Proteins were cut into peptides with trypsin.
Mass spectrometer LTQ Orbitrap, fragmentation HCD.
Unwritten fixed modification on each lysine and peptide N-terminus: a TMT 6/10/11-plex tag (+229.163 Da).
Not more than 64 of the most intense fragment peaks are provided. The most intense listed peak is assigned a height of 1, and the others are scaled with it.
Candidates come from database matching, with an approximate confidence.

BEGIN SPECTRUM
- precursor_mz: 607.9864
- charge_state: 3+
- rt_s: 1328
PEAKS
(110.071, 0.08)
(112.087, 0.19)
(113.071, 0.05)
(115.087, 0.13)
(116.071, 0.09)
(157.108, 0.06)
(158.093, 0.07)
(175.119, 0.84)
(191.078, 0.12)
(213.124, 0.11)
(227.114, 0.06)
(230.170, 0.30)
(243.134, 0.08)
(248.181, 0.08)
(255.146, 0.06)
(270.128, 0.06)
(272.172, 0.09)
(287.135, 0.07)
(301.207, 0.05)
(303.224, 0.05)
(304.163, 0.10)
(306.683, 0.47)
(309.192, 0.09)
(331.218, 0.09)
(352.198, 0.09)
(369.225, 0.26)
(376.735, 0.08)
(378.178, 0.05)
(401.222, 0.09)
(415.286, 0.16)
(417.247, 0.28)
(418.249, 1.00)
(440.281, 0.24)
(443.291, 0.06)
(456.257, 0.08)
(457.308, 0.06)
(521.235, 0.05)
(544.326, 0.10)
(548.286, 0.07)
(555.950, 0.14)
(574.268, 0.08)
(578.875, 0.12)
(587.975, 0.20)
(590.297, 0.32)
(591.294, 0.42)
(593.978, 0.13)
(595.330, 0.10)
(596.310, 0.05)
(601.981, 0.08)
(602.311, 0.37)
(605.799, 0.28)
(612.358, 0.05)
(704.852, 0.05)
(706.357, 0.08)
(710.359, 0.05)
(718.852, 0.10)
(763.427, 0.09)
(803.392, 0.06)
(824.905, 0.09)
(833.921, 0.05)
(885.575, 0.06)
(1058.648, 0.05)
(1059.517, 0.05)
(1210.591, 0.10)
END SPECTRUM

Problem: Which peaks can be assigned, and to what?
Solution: 112.087 Imm-R-NH3, 157.108 y1-H2O, 158.093 y1-NH3, 175.119 y1, 230.170 whole tag, 255.146 y2-NH3, 272.172 y2, 301.207 b1, 306.683 y5²⁺, 352.198 y3-NH3, 369.225 y3, 440.281 b2-NH3, 457.308 b2, 548.286 b8²⁺, 595.330 y5-NH3, 601.981 prec-H2O³⁺, 602.311 prec-NH3³⁺, 605.799 b9²⁺, 612.358 y5, 710.359 y6-NH3, 718.852 b11-NH3²⁺, 763.427 b5-NH3, 1210.591 b9

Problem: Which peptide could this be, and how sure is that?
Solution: ARPPEEGEDSRPPR [secure, 99%]

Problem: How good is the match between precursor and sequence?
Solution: Computed m/z 607.9850, giving +2.3 ppm error.